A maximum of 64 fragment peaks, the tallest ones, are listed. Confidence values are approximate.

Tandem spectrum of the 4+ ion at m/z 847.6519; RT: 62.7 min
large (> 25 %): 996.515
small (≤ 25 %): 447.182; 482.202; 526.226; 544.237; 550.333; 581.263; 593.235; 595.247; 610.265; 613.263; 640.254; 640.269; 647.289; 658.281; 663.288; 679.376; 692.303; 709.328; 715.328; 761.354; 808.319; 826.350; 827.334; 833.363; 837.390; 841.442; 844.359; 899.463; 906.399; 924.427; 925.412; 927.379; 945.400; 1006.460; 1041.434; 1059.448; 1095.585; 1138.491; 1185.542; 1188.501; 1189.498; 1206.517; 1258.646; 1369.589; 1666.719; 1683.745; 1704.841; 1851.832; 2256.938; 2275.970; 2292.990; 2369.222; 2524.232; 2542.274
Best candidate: ETQNANWTNFYSNIQGFNYVPGYEYVLR (99%)
PTMs: none
Bond coverage: 14 of 27
Protein: DUF4377 domain-containing protein (D1632_09285, A0A3M7LDV6)
Measured neutral mass: 3386.578 Da
Ion assignments:
* 482.202 = internal GFNY
* 526.226 = b5-18
* 544.237 = b5
* 550.333 = y4
* 640.269 = b6-18
* 658.281 = b6
* 679.376 = y5
* 826.350 = b7-18
* 827.334 = b7-17
* 844.359 = b7
* 899.463 = y7
* 945.400 = b8
* 996.515 = y8
* 1041.434 = b9-18
* 1059.448 = b9
* 1095.585 = y9
* 1188.501 = b10-18
* 1189.498 = b10-17
* 1206.517 = b10
* 1258.646 = y10
* 1369.589 = b11
* 1666.719 = b14-17
* 1683.745 = b14
* 1704.841 = y14
* 2275.970 = b19-17
* 2292.990 = b19

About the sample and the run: Sample: Chryseobacterium nematophagum. Sample details: material: culture supernatant (secreted proteins); genotype: wild type; time: overnight culture; extract: TCA precipitation. Proteolytic enzyme: trypsin. Instrument: timsTOF HT.